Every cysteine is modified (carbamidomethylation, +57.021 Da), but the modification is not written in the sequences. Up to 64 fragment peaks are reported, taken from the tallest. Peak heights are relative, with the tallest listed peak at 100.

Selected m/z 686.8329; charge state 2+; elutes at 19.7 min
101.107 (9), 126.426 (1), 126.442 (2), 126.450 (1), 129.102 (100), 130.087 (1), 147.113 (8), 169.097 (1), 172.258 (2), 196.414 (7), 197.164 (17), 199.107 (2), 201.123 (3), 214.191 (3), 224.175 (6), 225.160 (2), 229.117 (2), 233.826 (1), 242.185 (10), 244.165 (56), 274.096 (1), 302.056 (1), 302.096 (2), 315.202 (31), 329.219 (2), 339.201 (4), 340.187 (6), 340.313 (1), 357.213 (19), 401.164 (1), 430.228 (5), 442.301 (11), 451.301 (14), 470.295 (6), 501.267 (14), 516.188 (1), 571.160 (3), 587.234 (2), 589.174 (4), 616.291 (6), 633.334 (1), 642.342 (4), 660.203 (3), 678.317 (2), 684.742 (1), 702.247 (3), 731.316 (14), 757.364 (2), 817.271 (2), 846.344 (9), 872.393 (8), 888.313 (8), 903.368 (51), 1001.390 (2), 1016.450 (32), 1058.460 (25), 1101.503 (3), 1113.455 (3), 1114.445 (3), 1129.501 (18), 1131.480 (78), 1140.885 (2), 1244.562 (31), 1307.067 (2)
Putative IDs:
1) KIDIGDDDADAPK, confident, 99%
Mods: none
Chemical formula: C57H93N15O24
Mass error: -0.4 ppm
Backbone bonds with an ion: 12 of 12
Protein's organism: Sordaria macrospora
Peak annotations:
* 147.113 = y1+
* 244.165 = y2+
* 315.202 = y3+
* 430.228 = y4+
* 501.267 = y5+
* 616.291 = y6+
* 731.316 = y7+
* 846.344 = y8+
* 903.368 = y9+
* 1016.450 = y10+
* 1131.480 = y11+
* 1244.562 = y12+
* 242.185 = b2+
* 357.213 = b3+
* 470.295 = b4+
* 642.342 = b6+
* 757.364 = b7+
* 872.393 = b8+
* 1058.460 = b10+
* 1129.501 = b11+
* 129.102 = y1-H2O+
* 130.087 = y1-NH3+
* 1113.455 = y11-H2O+
* 1114.445 = y11-NH3+
* 224.175 = b2-H2O+
* 225.160 = b2-NH3+
* 339.201 = b3-H2O+
* 340.187 = b3-NH3+
* 101.107 = a1+
* 214.191 = a2+
* 329.219 = a3+
* 442.301 = a4+
* 1101.503 = a11+
* 678.317 = precursor-NH3++
* 169.097 = internal-AP
* 201.123 = internal-ID-CO
* 229.117 = internal-ID
* 302.096 = internal-DDA
* 401.164 = internal-DIGD

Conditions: The sample was taken from Sordaria macrospora. Sample details: strain: R19027 (wild type); genotype: wild type; genome: PRJNA391581; material: mycelium; time: 7 days; medium: BMM liquid medium; method: trypsin digestion, pH 8. Cleavage enzyme: trypsin.